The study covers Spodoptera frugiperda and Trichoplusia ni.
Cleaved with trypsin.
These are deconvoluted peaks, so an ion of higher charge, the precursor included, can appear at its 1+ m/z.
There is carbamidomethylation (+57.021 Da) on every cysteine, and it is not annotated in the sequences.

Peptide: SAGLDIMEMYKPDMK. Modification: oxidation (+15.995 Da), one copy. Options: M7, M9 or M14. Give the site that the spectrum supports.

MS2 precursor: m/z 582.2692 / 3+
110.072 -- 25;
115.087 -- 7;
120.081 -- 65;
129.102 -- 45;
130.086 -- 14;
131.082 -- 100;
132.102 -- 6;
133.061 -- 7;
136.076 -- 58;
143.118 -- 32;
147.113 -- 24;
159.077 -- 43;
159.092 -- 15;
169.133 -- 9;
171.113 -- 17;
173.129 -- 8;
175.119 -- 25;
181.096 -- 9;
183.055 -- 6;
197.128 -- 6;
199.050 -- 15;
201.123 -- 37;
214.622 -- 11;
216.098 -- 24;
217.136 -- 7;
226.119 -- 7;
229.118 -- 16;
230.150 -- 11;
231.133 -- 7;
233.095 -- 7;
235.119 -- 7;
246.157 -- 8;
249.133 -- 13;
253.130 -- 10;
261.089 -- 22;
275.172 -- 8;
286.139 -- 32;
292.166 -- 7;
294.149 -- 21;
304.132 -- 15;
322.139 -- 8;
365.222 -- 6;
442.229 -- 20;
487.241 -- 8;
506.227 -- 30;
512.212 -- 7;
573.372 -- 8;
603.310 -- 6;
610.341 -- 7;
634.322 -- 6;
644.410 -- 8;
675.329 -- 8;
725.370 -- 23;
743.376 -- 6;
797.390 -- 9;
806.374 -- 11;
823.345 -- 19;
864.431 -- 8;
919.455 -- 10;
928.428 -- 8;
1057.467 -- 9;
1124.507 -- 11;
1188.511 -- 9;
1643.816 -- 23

The site of modification is M14; the peptide is SAGLDIMEMYKPDM[Oxidation]K. It is M14, and not M9, that fits y2 at 294.149, y4 at 506.227 and y6 at 797.390. M14, not M7, is consistent with y2 at 294.149, y4 at 506.227 and y8 at 1057.467.

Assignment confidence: almost certain, 99%
Fragment annotation: 129.102 y1-18, 130.086 y1-17, 131.082 a2, 136.076 imm(Y), 147.113 y1, 159.077 b2, 216.098 b3, 230.150 y2-64, 286.139 internal GLD, 294.149 y2, 442.229 y4-64, 506.227 y4, 634.322 y5, 797.390 y6, 864.431 y7-64, 928.428 y7, 1057.467 y8, 1124.507 y9-64, 1188.511 y9